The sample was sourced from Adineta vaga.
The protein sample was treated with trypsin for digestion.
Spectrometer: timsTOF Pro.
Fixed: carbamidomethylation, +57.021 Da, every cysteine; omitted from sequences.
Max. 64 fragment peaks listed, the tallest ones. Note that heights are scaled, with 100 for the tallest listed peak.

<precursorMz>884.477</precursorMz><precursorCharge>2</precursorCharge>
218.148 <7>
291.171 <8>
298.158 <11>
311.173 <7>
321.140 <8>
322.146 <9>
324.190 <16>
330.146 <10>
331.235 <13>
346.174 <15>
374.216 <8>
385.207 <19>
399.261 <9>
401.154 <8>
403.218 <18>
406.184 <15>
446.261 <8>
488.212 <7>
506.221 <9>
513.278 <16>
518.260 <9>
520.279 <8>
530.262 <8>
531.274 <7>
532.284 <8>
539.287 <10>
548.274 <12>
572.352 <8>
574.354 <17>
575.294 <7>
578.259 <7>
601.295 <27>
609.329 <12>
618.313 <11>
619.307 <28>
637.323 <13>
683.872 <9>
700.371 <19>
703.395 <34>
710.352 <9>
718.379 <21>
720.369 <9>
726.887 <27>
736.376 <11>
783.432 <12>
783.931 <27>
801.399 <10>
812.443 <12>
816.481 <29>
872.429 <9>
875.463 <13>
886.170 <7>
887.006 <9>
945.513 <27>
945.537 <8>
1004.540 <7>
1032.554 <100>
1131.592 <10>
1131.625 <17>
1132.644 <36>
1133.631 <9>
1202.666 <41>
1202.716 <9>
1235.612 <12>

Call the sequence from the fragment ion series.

The neutral mass calculated from the precursor m/z 884.477 and charge 2+ is 1766.939 Da.

y series | from C-terminus | start H2O + H+ (19.018):
y2 218.148: +199.130 = a gap that may be A + K (this step gives no order)
y3 331.235: +113.087 = L/I
y4 446.261: +115.026 = D
y5 574.354: +128.093 = K
y6 703.395: +129.041 = E
y7 816.481: +113.086 = L/I
y8 945.513: +129.032 = E
y9 1032.554: +87.041 = S
y10 1131.625: +99.071 = V
y11 1202.666: +71.041 = A
Final y -> MH+: 565.28 = an unassigned stretch

b ions in order from the N-terminus, measured from a proton (1.007):
b? 403.218: +402.211 = an unassigned stretch
b? 637.323: +234.105 = a gap that may be A + Y, or F + S, or H + P (this step gives no order)
b? 736.376: +99.053 = V

The complement of y 1202.666 lies 163.07 from b 403.218: Y

The steps fix <402.211>YAVSELEKDL<199.130>, where a mass stands for residues that they leave open. L is written for L/I.

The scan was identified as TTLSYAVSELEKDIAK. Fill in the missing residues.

TTLS accounts for the 402.211 gap (calc. 402.211).
AK accounts for the 199.130 gap (calc. 199.132).
Total: 1766.930 Da calculated, 1766.939 Da from the precursor.

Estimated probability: 99%
Annotation: 218.15: y2 | 331.24: y3 | 446.26: y4 | 574.35: y5 | 703.40: y6 | 816.48: y7 | 945.51: y8 | 1032.55: y9 | 1131.63: y10 | 1202.67: y11 | 726.89: y13^2 | 783.43: y14^2 | 403.22: b4 | 637.32: b6 | 736.38: b7 | 385.21: b4-18 | 548.27: b5-18 | 619.31: b6-18 | 718.38: b7-18 | 710.35: b13-18^2 | 875.46: prec-18^2